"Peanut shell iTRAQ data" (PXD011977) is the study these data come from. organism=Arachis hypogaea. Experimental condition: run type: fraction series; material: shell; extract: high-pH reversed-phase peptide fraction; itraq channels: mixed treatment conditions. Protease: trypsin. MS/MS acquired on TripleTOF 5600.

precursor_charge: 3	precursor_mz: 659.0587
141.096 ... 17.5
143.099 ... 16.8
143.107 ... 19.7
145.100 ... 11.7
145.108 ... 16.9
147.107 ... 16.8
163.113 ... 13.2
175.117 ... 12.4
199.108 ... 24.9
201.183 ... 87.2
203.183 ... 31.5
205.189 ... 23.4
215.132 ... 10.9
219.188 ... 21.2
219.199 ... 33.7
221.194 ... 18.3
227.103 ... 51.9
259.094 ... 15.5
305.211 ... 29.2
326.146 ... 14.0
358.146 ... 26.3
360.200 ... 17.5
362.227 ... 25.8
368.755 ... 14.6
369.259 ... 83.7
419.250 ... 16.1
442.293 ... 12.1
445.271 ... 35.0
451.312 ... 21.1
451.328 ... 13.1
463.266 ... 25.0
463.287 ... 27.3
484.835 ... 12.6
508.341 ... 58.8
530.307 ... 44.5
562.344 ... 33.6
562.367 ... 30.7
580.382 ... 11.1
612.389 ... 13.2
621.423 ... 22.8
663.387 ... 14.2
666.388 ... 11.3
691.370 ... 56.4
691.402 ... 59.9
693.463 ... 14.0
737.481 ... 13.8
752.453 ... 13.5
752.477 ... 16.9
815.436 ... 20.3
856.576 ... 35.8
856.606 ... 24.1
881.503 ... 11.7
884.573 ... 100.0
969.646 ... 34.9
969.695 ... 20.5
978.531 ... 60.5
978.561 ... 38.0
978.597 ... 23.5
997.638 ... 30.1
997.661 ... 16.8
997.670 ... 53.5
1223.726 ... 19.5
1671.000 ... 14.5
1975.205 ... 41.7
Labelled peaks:
451.31 y1
508.34 y2
621.42 y3
752.45 y4
881.50 y5
978.56 y6
369.26 b1 2+
884.57 b2
997.66 b3
612.39 b5 2+
856.58 a2
1975.21 p
305.21 cleaved tag
First choice: [iTRAQ8plex]-K[iTRAQ8plex]FIPEMIGK[iTRAQ8plex] - 0.99
Elemental formula: C71[13C]21H155N20[15N]3O21S
Error: -28.4 ppm
Explained intensity: 27%
Neutral mass: 1974.154 Da
Residues whose order the peaks leave open: none